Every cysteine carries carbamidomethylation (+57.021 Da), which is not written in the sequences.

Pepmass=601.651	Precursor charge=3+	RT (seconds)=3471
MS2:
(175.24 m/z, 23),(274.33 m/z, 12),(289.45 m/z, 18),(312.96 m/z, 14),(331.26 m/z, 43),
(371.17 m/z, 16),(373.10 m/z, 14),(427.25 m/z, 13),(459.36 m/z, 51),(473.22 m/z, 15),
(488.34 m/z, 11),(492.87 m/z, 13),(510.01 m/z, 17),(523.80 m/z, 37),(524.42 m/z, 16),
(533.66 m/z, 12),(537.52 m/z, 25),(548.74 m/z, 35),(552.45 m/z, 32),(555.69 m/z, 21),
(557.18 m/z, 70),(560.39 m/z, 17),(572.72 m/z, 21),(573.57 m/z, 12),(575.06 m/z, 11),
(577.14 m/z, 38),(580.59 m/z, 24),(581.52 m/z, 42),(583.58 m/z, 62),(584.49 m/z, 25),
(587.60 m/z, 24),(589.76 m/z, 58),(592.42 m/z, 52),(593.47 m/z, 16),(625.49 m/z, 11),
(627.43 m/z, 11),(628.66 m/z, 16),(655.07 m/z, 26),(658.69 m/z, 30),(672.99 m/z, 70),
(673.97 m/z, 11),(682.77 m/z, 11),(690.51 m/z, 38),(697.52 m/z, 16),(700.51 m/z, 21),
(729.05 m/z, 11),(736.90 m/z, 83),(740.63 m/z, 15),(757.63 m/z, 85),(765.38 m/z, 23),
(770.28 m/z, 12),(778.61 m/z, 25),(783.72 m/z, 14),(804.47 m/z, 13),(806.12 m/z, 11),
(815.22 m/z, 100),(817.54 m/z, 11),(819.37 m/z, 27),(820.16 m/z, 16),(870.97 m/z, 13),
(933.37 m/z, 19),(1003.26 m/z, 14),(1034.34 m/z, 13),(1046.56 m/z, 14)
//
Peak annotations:
y1 +R	175.24
y2 +V	274.33
y3 +G	331.26
y4 +Q	459.36
y6 +QL	700.51
y7 +G	757.63
y9^2+ +NL	492.87
y10^2+ +E	557.18
b5	577.14
b6 +L	690.51
b7 +E	819.37
b8 +N	933.37
b9 +L	1046.56
b9^2+	523.80
b10^2+ +G	552.45
b12^2+ +QL	672.99
b13^2+ +Q	736.90
b14^2+ +G	765.38
b15^2+ +V	815.22
b5-NH3	560.39
b15-H2O^2+	806.12
First choice: FSDNLLENLGQLQGVR, probability 99%
Formula: C78H127N23O26; Monoisotopic mass: 1801.9323 Da; Intensity explained: 49%; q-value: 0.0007

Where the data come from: The material is from Verticillium longisporum. Experimental condition: strain: Vl43; material: culture supernatant (exoproteome); medium: simulated xylem medium; time: 4 days in test medium after 4 days pre-culture. The sample was digested using trypsin. The instrument in this experiment was LTQ Orbitrap Velos; ions were fragmented by CID. Fragment tolerance: 0.5 m/z.